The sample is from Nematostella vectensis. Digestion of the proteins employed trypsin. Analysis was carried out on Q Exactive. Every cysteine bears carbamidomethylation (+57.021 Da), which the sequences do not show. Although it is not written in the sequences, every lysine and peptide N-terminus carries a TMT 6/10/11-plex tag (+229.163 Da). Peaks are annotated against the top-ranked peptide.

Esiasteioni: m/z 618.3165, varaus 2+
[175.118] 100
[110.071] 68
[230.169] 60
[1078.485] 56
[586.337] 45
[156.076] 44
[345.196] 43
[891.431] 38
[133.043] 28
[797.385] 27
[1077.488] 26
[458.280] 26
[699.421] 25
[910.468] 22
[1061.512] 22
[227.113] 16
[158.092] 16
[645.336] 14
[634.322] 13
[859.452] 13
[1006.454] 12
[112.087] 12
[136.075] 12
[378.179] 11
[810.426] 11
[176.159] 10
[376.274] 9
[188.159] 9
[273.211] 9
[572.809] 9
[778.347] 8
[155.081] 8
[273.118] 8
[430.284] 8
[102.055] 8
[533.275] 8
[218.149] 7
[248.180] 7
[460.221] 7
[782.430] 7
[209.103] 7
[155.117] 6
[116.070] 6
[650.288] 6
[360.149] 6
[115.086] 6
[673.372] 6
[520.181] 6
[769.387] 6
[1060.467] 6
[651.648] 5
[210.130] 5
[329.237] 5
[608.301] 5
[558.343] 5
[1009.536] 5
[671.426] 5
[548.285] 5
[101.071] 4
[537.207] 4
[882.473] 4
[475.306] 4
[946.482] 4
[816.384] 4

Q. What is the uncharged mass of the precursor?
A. With 1.00728 as the proton mass, (m/z − 1.00728) × 2 = 1234.618 Da.

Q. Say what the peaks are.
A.
ion	m/z
Imm-Q	101.071
Imm-R-NH3	112.087
Imm-C(cam)	133.043
y(1)-NH3	158.092
y(1)	175.118
whole tag	230.169
y(2)-NH3	273.118
b(1)	345.196
y(3)-NH3	360.149
a(2)	430.284
b(2)	458.280
y(4)-NH3	520.181
y(4)	537.207
a(3)	558.343
b(3)	586.337
y(5)	650.288
a(4)	671.426
b(4)	699.421
y(6)	778.347
b(5)	859.452
y(7)	891.431
b(6)	946.482
b(7)	1061.512

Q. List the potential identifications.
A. DLQLCSDR - 0.99